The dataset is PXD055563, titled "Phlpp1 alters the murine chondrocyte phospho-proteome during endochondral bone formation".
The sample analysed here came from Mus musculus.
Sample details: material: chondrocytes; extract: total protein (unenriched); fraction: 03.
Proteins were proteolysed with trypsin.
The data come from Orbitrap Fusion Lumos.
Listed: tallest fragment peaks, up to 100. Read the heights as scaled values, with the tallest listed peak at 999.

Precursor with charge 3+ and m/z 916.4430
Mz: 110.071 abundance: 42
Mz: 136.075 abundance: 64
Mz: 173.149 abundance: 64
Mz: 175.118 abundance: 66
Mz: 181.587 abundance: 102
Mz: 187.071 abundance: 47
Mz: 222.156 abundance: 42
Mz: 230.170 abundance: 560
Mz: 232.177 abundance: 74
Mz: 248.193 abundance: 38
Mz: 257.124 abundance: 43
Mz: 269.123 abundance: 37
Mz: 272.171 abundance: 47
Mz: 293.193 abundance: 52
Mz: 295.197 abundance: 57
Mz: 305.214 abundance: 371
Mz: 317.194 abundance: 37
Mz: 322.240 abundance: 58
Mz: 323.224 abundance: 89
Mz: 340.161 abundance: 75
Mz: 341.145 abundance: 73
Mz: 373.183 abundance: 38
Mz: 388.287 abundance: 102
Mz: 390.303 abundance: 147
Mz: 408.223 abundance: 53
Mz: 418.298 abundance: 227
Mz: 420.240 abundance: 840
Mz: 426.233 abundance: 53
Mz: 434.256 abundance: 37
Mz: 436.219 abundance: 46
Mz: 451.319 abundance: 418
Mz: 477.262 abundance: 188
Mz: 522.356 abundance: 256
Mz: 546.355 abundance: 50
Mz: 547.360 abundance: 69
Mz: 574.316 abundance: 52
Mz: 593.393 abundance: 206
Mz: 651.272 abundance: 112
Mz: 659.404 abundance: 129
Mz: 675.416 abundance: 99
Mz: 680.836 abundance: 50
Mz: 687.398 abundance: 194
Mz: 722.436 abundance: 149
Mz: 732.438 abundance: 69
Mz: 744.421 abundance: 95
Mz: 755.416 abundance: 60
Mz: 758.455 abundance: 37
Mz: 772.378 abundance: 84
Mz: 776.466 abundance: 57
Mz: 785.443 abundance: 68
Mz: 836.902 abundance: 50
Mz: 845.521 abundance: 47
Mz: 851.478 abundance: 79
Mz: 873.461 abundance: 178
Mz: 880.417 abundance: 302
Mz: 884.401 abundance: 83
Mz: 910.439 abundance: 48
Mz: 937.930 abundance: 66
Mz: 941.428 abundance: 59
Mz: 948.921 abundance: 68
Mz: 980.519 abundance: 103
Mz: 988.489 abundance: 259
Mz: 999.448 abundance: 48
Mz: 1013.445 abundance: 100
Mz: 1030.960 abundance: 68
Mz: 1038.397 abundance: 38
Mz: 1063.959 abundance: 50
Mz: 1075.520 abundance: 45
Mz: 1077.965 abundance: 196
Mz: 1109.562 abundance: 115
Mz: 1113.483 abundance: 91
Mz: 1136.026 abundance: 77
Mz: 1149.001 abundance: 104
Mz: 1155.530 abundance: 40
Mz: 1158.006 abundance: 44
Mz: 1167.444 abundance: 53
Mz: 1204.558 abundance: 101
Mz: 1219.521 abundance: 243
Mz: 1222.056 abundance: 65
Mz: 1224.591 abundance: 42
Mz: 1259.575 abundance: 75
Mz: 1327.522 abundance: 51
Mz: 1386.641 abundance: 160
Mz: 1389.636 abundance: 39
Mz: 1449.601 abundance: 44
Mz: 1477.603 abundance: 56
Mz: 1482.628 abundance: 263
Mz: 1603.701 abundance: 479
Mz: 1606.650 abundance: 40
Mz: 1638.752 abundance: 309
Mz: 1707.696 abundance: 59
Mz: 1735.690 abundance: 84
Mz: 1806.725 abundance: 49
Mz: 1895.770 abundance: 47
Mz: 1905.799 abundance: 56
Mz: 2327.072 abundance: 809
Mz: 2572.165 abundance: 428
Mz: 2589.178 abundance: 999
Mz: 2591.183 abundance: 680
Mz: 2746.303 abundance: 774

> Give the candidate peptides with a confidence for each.
#1 (+304.21)-DGPLGEDSERYDEEEEAAK(+304.21) (prob. 99%)

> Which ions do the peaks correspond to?
136.075 [Imm-Y]; 305.214 [cleaved tag]; 373.183 [SER internal]; 420.240 [b1]; 451.319 [y1]; 477.262 [b2]; 522.356 [y2]; 574.316 [b3]; 593.393 [y3]; 659.404 [a4]; 680.836 [b10²⁺]; 687.398 [b4]; 722.436 [y4]; 744.421 [b5]; 772.378 [y10²⁺]; 836.902 [y11²⁺]; 851.478 [y5]; 873.461 [b6]; 880.417 [y12²⁺]; 884.401 [b13²⁺]; 910.439 [prec-H2O³⁺]; 937.930 [y13²⁺]; 948.921 [b14²⁺]; 980.519 [y6]; 988.489 [b7]; 1013.445 [b15²⁺]; 1030.960 [y15²⁺]; 1075.520 [b8]; 1077.965 [b16²⁺]; 1109.562 [y7]; 1113.483 [b17²⁺]; 1136.026 [y17²⁺]; 1149.001 [b18²⁺]; 1155.530 [y18-H2O²⁺]; 1204.558 [b9]; 1224.591 [y8]; 1638.752 [b12]

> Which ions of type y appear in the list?
y1, y2, y3, y4, y5, y6, y7, y8, y10, y11, y12, y13, y15 and y17.